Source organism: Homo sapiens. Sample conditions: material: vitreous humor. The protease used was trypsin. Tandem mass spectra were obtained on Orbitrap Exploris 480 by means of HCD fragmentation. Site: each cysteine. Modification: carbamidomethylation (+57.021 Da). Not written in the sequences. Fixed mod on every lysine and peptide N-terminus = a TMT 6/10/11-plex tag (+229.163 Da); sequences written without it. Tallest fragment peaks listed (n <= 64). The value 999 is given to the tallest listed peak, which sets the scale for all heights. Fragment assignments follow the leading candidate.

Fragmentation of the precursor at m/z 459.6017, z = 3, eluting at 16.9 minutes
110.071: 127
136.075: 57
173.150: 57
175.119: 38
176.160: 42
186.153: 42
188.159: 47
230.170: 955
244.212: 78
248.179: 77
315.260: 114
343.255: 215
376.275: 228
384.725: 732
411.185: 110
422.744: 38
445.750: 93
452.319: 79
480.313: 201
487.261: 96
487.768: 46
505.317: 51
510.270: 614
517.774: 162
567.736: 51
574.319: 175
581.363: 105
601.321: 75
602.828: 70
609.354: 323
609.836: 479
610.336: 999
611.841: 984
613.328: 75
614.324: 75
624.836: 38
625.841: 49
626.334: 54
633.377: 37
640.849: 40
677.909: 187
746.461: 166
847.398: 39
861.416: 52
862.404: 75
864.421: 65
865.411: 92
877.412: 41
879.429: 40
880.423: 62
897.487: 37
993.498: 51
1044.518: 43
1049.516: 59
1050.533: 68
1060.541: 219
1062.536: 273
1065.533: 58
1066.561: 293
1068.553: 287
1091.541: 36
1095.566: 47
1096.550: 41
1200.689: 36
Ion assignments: none made
Top candidate: unknown
Neutral mass: 1375.783 Da